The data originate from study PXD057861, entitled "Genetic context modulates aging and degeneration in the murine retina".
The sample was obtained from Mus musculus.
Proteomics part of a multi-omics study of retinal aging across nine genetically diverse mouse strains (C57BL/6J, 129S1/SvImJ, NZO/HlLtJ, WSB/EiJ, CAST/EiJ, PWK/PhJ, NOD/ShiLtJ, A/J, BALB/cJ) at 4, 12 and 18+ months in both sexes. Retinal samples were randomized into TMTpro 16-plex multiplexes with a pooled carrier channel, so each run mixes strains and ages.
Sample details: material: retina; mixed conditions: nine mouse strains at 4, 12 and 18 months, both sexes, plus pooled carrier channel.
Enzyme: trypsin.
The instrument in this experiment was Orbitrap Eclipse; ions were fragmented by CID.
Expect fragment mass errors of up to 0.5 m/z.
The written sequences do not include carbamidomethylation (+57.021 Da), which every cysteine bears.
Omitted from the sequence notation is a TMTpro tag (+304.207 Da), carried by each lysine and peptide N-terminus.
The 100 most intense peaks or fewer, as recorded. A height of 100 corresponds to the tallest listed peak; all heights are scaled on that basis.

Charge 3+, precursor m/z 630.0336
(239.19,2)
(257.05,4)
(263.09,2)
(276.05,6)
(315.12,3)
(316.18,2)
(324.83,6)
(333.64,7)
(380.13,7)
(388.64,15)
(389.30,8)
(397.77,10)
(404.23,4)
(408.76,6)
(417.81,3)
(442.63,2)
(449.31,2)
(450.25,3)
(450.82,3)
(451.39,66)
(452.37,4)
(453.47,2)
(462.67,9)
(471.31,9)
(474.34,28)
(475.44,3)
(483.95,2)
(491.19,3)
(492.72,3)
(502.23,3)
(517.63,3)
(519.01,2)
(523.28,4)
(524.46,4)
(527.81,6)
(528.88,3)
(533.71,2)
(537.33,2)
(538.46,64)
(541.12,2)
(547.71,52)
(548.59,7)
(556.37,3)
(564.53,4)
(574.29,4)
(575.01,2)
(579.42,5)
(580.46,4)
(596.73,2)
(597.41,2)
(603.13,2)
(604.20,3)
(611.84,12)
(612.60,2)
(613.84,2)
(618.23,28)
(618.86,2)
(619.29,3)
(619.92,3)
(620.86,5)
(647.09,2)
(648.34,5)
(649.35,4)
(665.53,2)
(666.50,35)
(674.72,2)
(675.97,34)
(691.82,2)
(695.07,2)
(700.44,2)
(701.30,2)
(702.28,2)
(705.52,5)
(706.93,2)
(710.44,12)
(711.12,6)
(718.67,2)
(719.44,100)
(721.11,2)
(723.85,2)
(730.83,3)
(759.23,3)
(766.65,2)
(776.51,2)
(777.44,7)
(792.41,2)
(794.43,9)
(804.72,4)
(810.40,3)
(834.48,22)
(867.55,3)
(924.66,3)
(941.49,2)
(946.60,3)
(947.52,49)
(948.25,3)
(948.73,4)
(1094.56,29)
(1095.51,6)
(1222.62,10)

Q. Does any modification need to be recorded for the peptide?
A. None to report.

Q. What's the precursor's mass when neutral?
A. Applying (m/z − 1.00728) × 3 yields 1887.079 Da.

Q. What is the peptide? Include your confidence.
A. WLTELFQQSK (prob. 0.99)

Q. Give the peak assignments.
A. 397.77 y4^2+, 451.39 y1, 452.37 y1 isotope, 462.67 y5-H2O^2+ or y5-NH3^2+, 471.31 y5^2+, 474.34 b5^2+, 491.19 b1, 527.81 y6^2+, 538.46 y2, 547.71 b6^2+, 611.84 b7^2+, 666.50 y3, 675.97 b8^2+, 705.52 b3, 710.44 b9-H2O^2+, 719.44 b9^2+, 794.43 y4, 834.48 b4, 941.49 y5, 947.52 b5, 1094.56 b6, 1095.51 b6 isotope, 1222.62 b7

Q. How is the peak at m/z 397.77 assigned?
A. The peak at m/z 397.77 is assigned to y4^2+, which represents the last 4 residues (QQSK), charge 2+.